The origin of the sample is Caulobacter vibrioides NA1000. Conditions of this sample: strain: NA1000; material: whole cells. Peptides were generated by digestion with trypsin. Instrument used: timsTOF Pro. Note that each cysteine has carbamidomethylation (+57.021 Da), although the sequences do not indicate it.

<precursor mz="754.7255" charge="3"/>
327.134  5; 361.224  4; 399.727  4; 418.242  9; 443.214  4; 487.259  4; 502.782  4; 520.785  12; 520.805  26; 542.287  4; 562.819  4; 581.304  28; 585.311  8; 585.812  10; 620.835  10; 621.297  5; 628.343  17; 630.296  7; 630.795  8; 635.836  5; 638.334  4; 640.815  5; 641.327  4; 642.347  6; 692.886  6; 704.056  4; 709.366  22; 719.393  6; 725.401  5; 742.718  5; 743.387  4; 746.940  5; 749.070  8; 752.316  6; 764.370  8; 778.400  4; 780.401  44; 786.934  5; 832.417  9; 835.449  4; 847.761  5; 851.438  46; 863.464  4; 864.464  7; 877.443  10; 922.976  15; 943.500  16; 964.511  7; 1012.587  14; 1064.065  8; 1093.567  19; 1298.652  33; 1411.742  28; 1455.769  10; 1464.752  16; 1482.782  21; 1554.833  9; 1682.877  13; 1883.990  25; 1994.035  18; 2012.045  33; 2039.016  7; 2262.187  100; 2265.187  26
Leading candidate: RLKDDPTTLEELAAQYGVSR (prob. 99%)
PTMs: none; Calculated mass: 2261.1652 Da; Precursor error: -4.6 ppm; Backbone bonds with an ion: 11 of 19; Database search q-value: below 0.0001; Protein match: RNA polymerase sigma factor RpoH (rpoH, B8H3C3); Protein's organism: Caulobacter vibrioides; Observed mass: 2261.155 Da; Order not shown by the fragments: R1-D5, T7-L9, V18-R20
Peak assignments: 361.224: y3, 418.242: y4, 443.214: EELA internal, 520.785: b9^2, 542.287: PTTLE internal, 581.304: y5, 585.311: b10^2, 585.812: b10^2 isotope, 628.343: b5, 641.327: b11-NH3^2, 709.366: y6, 725.401: b6, 780.401: y7, 851.438: y8, 922.976: b16^2, 964.511: y9, 1093.567: y10, 1298.652: b11, 1411.742: b12, 1482.782: b13, 2262.187: prec